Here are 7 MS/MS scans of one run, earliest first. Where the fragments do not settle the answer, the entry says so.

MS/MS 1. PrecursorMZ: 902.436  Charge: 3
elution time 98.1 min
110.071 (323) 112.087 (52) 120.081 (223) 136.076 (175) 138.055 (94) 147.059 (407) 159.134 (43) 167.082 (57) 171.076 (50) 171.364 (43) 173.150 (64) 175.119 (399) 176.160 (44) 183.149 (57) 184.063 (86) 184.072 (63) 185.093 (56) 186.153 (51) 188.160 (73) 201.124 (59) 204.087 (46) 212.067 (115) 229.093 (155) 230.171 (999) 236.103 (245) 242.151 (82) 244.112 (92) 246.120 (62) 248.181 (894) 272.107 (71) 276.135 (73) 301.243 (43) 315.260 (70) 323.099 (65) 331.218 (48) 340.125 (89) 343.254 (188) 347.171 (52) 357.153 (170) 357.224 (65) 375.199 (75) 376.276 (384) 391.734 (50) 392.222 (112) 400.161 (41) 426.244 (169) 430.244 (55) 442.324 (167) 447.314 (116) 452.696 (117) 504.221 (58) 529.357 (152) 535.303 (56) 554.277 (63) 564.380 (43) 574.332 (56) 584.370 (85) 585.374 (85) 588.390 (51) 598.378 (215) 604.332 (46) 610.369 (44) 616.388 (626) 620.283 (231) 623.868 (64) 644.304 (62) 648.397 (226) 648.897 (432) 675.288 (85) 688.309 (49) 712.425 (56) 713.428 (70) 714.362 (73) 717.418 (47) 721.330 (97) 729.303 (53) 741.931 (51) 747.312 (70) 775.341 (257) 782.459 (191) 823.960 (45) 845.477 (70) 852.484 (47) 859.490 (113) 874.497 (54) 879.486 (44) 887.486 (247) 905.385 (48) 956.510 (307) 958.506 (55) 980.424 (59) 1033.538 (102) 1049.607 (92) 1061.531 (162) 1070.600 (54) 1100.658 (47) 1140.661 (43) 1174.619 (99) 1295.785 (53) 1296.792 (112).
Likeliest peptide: [+229.1629]-LVSSPC[+71.0371]C[+71.0371]IVTSTYGW[+15.9949]TANMER
Confidence in the match: about even, 60%
Other contenders: [+229.1629]-LVSSPC[+71.0371]C[+71.0371]IVTSTYGWTANM[+15.9949]ER, less likely, 30%
Interpreted peaks for the first candidate: imm. R-NH3 112.087 | imm. Y 136.076 | y1 175.119 | cleaved tag 230.171 | a1 315.260 | b1 343.254 | b2 442.324 | b3 529.357 | a4 588.390 | b4-H2O 598.378 | b4 616.388 | y5 620.283 | y6 721.330 | a6 859.490 | b6 887.486 | y8 980.424 | a7 1033.538 | b7 1061.531 | b8 1174.619

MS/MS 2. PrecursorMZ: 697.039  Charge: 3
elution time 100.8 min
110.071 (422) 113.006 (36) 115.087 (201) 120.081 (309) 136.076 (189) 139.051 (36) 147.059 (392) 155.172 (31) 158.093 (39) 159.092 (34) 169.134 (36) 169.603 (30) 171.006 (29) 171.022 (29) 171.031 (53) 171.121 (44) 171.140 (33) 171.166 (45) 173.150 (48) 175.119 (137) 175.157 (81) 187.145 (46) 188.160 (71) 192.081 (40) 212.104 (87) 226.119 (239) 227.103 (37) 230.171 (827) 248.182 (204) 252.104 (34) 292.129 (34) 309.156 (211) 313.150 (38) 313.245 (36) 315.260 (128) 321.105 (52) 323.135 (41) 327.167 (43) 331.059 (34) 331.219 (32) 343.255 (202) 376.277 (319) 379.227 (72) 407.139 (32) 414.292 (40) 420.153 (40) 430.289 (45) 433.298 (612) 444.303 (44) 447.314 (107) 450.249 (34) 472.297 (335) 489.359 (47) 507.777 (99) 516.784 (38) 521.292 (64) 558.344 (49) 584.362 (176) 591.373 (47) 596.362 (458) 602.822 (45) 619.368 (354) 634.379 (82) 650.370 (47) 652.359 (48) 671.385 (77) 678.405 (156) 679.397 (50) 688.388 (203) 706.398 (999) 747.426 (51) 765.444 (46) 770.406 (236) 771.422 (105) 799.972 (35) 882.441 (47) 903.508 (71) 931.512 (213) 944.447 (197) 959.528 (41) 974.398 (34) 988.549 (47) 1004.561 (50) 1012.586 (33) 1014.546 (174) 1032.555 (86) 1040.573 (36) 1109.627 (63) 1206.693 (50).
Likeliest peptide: [+229.1629]-LEFSPQTLC[+71.0371]C[+71.0371]YGK[+229.1629]
Confidence in the match: highly likely, 90%
Other contenders: nothing close
Interpreted peaks: imm. F 120.081 | imm. Y 136.076 | int. PQ 226.119 | cleaved tag 230.171 | int. PQT-H2O 309.156 | int. SPQ 313.150 | a1 315.260 | int. PQT 327.167 | b1 343.255 | y1 376.277 | y2 433.298 | a2 444.303 | b2 472.297 | a3 591.373 | y3 596.362 | b3 619.368 | a4 678.405 | b4-H2O 688.388 | b4 706.398 | y4 770.406 | b6 931.512 | y5 944.447 | a7 1004.561 | b7-H2O 1014.546 | b7 1032.555

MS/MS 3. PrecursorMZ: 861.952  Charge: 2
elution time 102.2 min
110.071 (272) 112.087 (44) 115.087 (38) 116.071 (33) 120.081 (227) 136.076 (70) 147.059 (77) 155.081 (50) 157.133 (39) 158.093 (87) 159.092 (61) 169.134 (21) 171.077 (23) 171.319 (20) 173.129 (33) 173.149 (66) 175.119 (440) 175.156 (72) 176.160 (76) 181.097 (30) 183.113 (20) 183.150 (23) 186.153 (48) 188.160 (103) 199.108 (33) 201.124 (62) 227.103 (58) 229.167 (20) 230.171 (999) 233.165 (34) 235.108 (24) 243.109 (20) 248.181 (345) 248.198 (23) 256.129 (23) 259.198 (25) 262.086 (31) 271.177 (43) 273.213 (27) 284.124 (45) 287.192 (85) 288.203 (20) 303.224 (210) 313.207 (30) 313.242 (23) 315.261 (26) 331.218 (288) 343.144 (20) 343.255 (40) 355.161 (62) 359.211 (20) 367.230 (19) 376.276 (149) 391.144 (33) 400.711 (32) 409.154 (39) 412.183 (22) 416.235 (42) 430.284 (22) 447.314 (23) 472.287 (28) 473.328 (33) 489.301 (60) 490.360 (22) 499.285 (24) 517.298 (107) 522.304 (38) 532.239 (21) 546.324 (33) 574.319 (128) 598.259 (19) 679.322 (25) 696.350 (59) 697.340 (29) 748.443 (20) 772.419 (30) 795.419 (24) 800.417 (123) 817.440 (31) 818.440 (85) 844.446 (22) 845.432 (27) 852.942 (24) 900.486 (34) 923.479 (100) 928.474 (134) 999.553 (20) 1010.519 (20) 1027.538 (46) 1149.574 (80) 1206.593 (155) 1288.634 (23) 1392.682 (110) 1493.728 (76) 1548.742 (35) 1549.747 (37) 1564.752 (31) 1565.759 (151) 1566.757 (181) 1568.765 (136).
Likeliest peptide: [+229.1629]-TWGPEQVC[+71.0371]SFLR
Confidence in the match: highly likely, 90%
Other contenders: nothing close
Interpreted peaks: imm. R-NH3 112.087 | imm. F 120.081 | y1-NH3 158.093 | imm. W 159.092 | y1 175.119 | cleaved tag 230.171 | y2-NH3 271.177 | int. GPE 284.124 | y2 288.203 | a1 303.224 | b1 331.218 | int. PEQ 355.161 | int. C[+71.0371]SF-H2O 391.144 | int. C[+71.0371]SF 409.154 | int. GPEQ 412.183 | a2 489.301 | b2-H2O 499.285 | b2 517.298 | y4 522.304 | a3 546.324 | b3 574.319 | y5-NH3 679.322 | y5 696.350 | a5 772.419 | y6 795.419 | b5 800.417 | precursor-H2O(2+) 852.942 | y7 923.479 | b6 928.474 | a7 999.553 | b7-NH3 1010.519 | b7 1027.538 | y9 1149.574 | y10 1206.593 | y11 1392.682

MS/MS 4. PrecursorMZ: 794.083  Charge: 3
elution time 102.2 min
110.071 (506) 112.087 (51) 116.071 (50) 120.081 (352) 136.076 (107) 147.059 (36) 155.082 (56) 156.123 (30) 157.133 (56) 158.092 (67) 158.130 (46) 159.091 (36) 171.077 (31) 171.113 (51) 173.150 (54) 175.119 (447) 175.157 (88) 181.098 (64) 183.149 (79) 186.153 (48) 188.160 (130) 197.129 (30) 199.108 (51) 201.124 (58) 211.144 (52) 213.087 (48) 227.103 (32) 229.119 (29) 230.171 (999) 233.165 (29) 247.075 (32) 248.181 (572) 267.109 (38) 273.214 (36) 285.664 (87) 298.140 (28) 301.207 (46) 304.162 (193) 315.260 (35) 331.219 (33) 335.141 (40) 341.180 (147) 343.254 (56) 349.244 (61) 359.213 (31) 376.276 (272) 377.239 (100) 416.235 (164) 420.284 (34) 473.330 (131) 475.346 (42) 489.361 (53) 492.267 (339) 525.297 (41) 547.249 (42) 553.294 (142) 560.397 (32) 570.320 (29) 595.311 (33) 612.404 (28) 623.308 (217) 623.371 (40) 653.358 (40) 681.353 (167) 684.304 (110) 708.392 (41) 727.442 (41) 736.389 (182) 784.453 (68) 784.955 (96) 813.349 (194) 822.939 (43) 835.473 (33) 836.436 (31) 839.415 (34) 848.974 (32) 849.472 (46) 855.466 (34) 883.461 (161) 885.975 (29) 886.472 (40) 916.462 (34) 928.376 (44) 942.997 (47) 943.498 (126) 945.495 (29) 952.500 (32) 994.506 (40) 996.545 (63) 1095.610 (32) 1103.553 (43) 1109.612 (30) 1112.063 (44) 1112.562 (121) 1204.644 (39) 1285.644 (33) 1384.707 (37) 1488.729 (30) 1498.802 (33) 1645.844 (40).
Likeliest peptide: [TMT6plex]-FDMIFIVK[TMT6plex]DEHNEER
Confidence in the match: almost certain, 99%
Other contenders: nothing close
Interpreted peaks: imm. H 110.071 | imm. R-NH3 112.087 | imm. F 120.081 | y1-NH3 158.092 | y1 175.119 | cleaved tag 230.171 | y2 304.162 | a1 349.244 | b1 377.239 | b2 492.267 | y4 547.249 | a3 595.311 | b3 623.308 | y5 684.304 | a4 708.392 | b4 736.389 | b9(2+) 784.453 | b9(2+)+i 784.955 | y6 813.349 | y11(2+) 822.939 | b10(2+) 848.974 | b10(2+)+i 849.472 | a5 855.466 | b5 883.461 | y7 928.376 | b6 996.545 | b7 1095.610 | y8 1285.644 | y9 1384.707

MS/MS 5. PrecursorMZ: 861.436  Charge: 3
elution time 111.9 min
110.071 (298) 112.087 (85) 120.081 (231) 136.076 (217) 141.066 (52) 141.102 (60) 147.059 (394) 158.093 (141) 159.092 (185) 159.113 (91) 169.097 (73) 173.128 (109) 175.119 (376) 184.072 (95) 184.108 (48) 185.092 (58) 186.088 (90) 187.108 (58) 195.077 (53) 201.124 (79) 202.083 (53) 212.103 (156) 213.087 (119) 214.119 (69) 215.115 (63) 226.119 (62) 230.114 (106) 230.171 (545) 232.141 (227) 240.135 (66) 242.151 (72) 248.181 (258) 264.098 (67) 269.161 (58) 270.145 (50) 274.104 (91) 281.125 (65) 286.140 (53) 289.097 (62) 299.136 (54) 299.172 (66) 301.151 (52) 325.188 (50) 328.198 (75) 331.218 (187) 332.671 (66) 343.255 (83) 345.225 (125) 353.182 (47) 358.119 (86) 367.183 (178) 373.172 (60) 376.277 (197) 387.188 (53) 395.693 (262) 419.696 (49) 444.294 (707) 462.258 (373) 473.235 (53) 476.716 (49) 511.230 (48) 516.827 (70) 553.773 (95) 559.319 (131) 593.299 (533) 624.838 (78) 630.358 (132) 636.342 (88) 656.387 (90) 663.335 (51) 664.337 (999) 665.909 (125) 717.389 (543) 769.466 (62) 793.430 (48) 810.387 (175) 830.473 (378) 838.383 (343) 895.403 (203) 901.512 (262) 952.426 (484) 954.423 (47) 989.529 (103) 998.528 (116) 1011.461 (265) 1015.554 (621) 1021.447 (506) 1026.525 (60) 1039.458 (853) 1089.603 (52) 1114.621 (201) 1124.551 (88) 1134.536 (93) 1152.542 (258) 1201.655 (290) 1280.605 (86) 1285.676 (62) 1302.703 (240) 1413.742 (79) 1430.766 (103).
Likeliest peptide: [+229.1629]-TMMAC[+71.0371]GGSIQTSVNALSADVLGR
Confidence in the match: highly likely, 90%
Other contenders: nothing close
Interpreted peaks: imm. R-NH3 112.087 | y1-NH3 158.093 | int. SV-CO 159.113 | int. SV-H2O 169.097 | int. SI-CO 173.128 | y1 175.119 | int. GGS-H2O 184.072 | int. NA 186.088 | int. SV 187.108 | int. SI 201.124 | int. GGS 202.083 | int. QT-H2O 212.103 | int. VN 214.119 | y2-NH3 215.115 | int. QT 230.114 | cleaved tag 230.171 | y2 232.141 | int. IQ 242.151 | int. SAD 274.104 | int. ADV 286.140 | int. C[+71.0371]GG 289.097 | int. NAL 299.172 | int. SVN 301.151 | y3-NH3 328.198 | b1 331.218 | y3 345.225 | int. SADV 373.172 | int. LSAD 387.188 | y4 444.294 | b2 462.258 | y5 559.319 | b3 593.299 | y6 630.358 | a4 636.342 | b4 664.337 | y7 717.389 | a5 810.387 | y8 830.473 | b5 838.383 | b6 895.403 | y9 901.512 | b7 952.426 | y10-NH3 998.528 | a8 1011.461 | y10 1015.554 | b8-H2O 1021.447 | b8 1039.458 | y11 1114.621 | a9 1124.551 | b9-H2O 1134.536 | b9 1152.542 | y12 1201.655 | b10 1280.605 | y13-NH3 1285.676 | y13 1302.703 | y14-NH3 1413.742 | y14 1430.766

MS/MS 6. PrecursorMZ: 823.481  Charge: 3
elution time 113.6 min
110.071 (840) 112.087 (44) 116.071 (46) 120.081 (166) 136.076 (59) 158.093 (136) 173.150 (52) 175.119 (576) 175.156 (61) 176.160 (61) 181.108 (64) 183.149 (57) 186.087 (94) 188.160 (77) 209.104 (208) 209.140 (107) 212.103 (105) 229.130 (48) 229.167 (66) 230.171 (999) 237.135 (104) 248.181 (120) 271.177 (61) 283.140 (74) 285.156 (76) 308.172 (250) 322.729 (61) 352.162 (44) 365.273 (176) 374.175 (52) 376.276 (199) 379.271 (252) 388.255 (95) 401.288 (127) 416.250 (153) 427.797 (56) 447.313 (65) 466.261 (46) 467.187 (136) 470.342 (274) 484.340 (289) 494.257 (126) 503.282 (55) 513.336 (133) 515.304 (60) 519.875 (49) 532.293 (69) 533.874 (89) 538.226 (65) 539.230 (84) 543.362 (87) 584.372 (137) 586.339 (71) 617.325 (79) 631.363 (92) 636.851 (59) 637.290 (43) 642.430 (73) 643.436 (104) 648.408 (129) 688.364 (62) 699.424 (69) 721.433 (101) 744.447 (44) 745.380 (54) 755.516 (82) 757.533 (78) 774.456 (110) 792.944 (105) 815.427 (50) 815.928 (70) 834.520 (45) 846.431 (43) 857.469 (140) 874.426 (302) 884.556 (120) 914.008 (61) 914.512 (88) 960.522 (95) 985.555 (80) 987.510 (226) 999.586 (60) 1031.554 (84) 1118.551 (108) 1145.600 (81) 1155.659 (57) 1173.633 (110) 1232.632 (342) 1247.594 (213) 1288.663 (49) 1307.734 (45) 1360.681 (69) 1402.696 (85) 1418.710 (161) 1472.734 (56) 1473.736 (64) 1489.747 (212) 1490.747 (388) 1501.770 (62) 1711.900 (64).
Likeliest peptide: [+229.1629]-GK[+229.1629]LPIVNDC[+71.0371]DELVAIIAR
Confidence in the match: highly likely, 90%
Other contenders: nothing close
Interpreted peaks: imm. R-NH3 112.087 | y1-NH3 158.093 | y1 175.119 | y2-NH3 229.130 | cleaved tag 230.171 | b2(2+) 322.729 | b3(2+) 379.271 | b4(2+) 427.797 | b5(2+) 484.340 | b6(2+) 533.874 | y5 543.362 | y6 642.430 | b8(2+) 648.408 | y7 755.516 | b3 757.533 | b10(2+) 792.944 | b11(2+) 857.469 | y8 884.556 | b12(2+) 914.008 | b12(2+)+i 914.512 | y9 999.586 | y10 1173.633 | y11 1288.663 | y12 1402.696 | y13 1501.770 | y15 1711.900

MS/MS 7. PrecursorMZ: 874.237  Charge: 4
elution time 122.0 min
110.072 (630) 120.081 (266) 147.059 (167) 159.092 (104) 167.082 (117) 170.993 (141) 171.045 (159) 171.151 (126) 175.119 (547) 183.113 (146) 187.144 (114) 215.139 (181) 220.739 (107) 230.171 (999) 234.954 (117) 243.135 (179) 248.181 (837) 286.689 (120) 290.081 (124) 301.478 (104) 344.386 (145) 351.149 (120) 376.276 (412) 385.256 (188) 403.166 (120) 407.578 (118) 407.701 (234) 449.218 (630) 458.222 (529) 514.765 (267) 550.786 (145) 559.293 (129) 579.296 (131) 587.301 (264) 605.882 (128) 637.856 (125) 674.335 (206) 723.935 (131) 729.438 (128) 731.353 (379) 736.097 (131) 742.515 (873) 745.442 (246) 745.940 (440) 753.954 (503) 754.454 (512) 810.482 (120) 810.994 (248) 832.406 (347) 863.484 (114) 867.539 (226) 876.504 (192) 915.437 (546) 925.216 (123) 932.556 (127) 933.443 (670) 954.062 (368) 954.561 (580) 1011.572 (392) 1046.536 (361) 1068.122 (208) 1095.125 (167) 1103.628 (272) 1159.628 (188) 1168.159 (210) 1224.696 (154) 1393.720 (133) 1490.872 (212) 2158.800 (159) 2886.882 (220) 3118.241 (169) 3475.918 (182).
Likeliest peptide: [+229.1629]-DGNASGTTLLEALDC[+71.0371]ILPPTRPTDK[+229.1629]PLR
Confidence in the match: highly likely, 90%
Other contenders: nothing close
Interpreted peaks: y1 175.119 | int. TL-CO 187.144 | int. TL 215.139 | cleaved tag 230.171 | int. LE 243.135 | y4(3+) 248.181 | int. DC[+71.0371] 290.081 | y3 385.256 | int. LDC[+71.0371] 403.166 | b4 587.301 | b5 674.335 | b6 731.353 | y17(3+) 736.097 | y4 742.515 | y11-NH3(2+) 745.442 | y11-NH3(2+)+i 745.940 | y11(2+) 753.954 | y11(2+)+i 754.454 | y12(2+) 810.482 | b7 832.406 | b8-H2O 915.437 | b8 933.443 | y14(2+) 954.062 | y14(2+)+i 954.561 | y15(2+) 1011.572 | b9 1046.536 | y16(2+) 1068.122 | y17-NH3(2+) 1095.125 | y17(2+) 1103.628 | b10 1159.628 | y18(2+) 1168.159 | y19(2+) 1224.696

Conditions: The sample was prepared from Homo sapiens. FASP trypsin digestion, 6-plex TMT labelling, HPLC peptide fractionation, TiO2 phosphopeptide enrichment; nano-LC (EASY-nLC 1000) C18 gradient with formic acid/acetonitrile, Orbitrap Exploris 480, DDA top-15 HCD. Sample conditions: strain: HUDEP2; material: cells; mixed conditions: wild type and HBB knockout. enzyme=trypsin. Spectra were acquired by HCD fragmentation.